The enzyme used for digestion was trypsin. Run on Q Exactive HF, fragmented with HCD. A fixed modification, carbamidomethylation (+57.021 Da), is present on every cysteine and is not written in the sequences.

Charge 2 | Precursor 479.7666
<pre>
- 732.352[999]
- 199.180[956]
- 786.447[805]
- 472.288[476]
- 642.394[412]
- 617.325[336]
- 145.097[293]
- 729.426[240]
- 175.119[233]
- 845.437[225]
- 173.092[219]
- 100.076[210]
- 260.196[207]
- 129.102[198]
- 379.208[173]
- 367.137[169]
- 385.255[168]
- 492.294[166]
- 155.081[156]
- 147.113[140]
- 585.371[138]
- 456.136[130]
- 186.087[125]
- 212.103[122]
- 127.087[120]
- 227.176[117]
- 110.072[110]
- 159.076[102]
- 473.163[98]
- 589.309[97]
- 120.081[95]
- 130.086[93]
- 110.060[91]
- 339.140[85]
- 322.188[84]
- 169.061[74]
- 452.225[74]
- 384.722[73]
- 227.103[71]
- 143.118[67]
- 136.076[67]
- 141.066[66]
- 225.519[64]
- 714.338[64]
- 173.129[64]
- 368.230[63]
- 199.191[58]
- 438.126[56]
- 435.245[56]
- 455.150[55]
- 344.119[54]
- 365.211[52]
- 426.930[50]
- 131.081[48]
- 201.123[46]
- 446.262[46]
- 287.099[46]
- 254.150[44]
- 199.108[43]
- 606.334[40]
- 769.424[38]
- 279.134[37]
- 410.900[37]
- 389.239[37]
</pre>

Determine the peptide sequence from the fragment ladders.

With m/z 479.7666 and charge 2+, the precursor has a neutral mass of 957.519 Da.

Here is the y series, read from the C-terminus and starting from water plus a proton (19.018):
y1 147.113: +128.095 = K
y2 260.196: +113.083 = L/I
y3 389.239: +129.043 = E
y4 446.262: +57.023 = G
y6 617.325: +171.063 = a gap that fits G + N (order open)
y7 732.352: +115.027 = D
y8 845.437: +113.085 = L/I
Step from the final y ion to the whole peptide (MH+): 113.09 = L/I

That gives LLD{171.063}GELK; these steps do not settle the rest. Mass does not tell L from I, so L stands for either.

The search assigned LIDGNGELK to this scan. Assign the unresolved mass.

GN weighs 171.064, for the gap of 171.063.
The whole peptide comes to 957.513 Da, against 957.519 measured.

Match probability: 90%
Assigned peaks: 732.352 is y7 | 199.180 is a2 | 617.325 is y6 | 845.437 is y8 | 260.196 is y2 | 129.102 is y1-H2O | 147.113 is y1 | 227.176 is b2 | 130.086 is y1-NH3 | 714.338 is y7-H2O | 344.119 is int DGNG | 446.262 is y4 | 287.099 is int DGN | 389.239 is y3